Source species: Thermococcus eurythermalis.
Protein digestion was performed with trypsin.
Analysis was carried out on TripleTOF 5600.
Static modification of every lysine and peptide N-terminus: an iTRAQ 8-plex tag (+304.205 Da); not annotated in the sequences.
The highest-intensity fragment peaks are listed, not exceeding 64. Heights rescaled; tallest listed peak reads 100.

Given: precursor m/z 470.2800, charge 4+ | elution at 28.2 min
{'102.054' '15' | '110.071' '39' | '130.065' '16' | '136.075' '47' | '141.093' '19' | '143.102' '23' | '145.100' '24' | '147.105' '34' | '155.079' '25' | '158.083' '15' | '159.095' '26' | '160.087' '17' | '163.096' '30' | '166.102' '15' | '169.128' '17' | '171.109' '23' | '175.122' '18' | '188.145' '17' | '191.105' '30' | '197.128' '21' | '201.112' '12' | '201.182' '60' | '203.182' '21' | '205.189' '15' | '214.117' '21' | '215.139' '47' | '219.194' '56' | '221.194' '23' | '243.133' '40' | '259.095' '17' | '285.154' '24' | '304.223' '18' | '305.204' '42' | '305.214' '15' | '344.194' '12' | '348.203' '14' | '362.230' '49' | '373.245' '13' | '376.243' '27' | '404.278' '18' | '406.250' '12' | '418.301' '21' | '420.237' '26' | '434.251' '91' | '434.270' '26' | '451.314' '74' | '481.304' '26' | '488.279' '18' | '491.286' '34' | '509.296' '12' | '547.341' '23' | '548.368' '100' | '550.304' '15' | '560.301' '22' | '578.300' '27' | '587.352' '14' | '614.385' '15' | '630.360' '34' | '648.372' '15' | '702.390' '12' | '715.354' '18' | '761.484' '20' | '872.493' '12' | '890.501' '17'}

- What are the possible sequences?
  ELTLELEPTPK
Probability correct: 0.99

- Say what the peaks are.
  imm. E 102.054
a1 406.250
b1 434.251
y1 451.314
b2 547.341
y2 548.368
y7-H2O 2+ 550.304
b3-H2O 630.360
b3 648.372
b4 761.484
b5-H2O 872.493
b5 890.501

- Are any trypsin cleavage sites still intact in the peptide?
  Missed sites: 0.